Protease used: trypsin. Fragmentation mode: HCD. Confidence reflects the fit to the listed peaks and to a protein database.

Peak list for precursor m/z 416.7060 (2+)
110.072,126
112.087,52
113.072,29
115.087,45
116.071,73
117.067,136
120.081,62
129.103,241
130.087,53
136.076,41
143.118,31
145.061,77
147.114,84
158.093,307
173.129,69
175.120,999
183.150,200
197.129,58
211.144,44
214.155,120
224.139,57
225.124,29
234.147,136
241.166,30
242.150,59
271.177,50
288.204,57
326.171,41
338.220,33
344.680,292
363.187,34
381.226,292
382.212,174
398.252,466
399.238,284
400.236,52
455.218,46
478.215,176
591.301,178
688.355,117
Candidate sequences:
- GSPIDESK (prob. 0.99)
PTMs: none
Theoretical neutral mass: 831.3974 Da
Intensity explained: 30%
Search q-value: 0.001
Measured neutral mass: 831.397 Da
Residues whose order the peaks leave open: G1-S2
Peak assignments:
344.68  y6^2
129.10  y1-H2O
591.30  y5
478.22  y4
234.15  y2
117.07  a2
688.36  y6
147.11  y1
145.06  b2
130.09  y1-NH3
455.22  int PIDE
326.17  int PID
363.19  y3